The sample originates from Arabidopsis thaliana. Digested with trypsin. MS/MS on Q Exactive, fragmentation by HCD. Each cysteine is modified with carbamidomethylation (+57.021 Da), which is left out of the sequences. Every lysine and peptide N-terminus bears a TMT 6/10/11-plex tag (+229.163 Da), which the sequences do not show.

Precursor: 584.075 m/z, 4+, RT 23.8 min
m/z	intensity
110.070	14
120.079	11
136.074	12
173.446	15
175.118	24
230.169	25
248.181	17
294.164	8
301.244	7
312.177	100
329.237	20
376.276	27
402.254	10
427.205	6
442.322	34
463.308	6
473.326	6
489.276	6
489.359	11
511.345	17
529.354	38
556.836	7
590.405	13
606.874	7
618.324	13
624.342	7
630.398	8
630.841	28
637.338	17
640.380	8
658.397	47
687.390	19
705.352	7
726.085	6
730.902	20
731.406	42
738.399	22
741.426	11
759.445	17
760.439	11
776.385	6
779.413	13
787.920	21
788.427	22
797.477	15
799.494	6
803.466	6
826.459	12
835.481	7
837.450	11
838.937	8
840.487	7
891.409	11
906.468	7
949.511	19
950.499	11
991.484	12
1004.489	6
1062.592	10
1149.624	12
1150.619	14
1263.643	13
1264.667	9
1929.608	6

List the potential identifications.
VLSETNSLLRPQEPLDHR (prob. 0.99)

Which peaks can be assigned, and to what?
175.118	y(1)
312.177	y(2)
427.205	y(3)
637.338	y(5)
991.484	y(8)
630.841	y(10)(2+)
687.390	y(11)(2+)
730.902	y(12)(2+)
787.920	y(13)(2+)
329.237	b(1)
442.322	b(2)
529.354	b(3)
658.397	b(4)
759.445	b(5)
294.164	y(2)-H2O
779.413	y(13)-NH3(2+)
511.345	b(3)-H2O
640.380	b(4)-H2O
741.426	b(5)-H2O
301.244	a(1)
630.398	a(4)
110.070	H immonium
230.169	intact tag
788.427	y(13)(2+) M+1

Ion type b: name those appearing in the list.
b1, b2, b3, b4 and b5.

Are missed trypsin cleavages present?
No.